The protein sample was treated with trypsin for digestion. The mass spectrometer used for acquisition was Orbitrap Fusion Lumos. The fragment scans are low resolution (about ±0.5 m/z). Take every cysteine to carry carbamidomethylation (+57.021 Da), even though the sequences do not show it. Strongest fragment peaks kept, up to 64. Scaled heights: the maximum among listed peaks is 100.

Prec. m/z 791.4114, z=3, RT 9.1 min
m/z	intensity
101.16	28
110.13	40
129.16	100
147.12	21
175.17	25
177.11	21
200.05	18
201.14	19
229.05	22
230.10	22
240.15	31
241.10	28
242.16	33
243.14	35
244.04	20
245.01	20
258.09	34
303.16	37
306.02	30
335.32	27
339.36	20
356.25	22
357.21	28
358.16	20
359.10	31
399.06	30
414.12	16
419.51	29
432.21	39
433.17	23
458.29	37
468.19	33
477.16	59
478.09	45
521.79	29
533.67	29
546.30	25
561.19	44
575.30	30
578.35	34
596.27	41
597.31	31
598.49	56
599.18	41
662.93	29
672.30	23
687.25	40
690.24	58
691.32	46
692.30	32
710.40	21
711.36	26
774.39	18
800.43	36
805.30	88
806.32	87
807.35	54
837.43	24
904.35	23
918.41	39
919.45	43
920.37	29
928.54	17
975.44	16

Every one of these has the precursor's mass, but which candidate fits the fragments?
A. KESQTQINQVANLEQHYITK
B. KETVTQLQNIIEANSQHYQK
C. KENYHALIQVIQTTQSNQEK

(B)
Matched b and y ions by option: 5 for A, 14 for B and 8 for C.

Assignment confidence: 99%
What each peak is: a(1) = 101.16; H immonium = 110.13; y(1) = 147.12; b(2)-H2O = 240.15; b(2) = 258.09; b(3) = 359.10; b(4) = 458.29; b(9)++ = 521.79; y(4) = 575.30; b(10)++ = 578.35; y(17)+++ = 672.30; b(6) = 687.25; b(7) = 800.43; y(7) = 904.35; b(8) = 928.54; y(8) = 975.44